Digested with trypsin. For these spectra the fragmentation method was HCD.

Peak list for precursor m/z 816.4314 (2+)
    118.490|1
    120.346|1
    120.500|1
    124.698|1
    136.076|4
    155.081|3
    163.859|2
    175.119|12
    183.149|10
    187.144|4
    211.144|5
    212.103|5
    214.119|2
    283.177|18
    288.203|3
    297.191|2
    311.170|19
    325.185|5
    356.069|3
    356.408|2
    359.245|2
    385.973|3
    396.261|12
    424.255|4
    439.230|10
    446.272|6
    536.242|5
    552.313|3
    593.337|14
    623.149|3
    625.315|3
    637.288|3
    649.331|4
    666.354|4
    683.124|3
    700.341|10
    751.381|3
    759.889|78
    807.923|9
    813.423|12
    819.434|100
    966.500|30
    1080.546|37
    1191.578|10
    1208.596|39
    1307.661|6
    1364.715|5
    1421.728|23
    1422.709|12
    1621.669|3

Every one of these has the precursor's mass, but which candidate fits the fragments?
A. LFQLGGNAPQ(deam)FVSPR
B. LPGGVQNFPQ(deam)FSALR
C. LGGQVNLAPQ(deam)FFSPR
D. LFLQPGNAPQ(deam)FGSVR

B.

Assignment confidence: 0.99
What each peak is:
| m/z | ion |
|---|---|
| 175.119 | y(1) |
| 288.203 | y(2) |
| 359.245 | y(3) |
| 446.272 | y(4) |
| 593.337 | y(5) |
| 819.434 | y(7) |
| 966.500 | y(8) |
| 1080.546 | y(9) |
| 1208.596 | y(10) |
| 1307.661 | y(11) |
| 1421.728 | y(13) |
| 759.889 | y(14)++ |
| 211.144 | b(2) |
| 325.185 | b(4) |
| 424.255 | b(5) |
| 552.313 | b(6) |
| 666.354 | b(7) |
| 813.423 | b(8) |
| 1191.578 | y(10)-NH3 |
| 751.381 | y(14)-NH3++ |
| 649.331 | b(7)-NH3 |
| 183.149 | a(2) |
| 297.191 | a(4) |
| 396.261 | a(5) |
| 807.923 | parent-NH3++ |
| 155.081 | PG internal |
| 212.103 | PGG internal |
| 214.119 | GGV internal |
| 311.170 | PGGV internal |
| 439.230 | PGGVQ internal |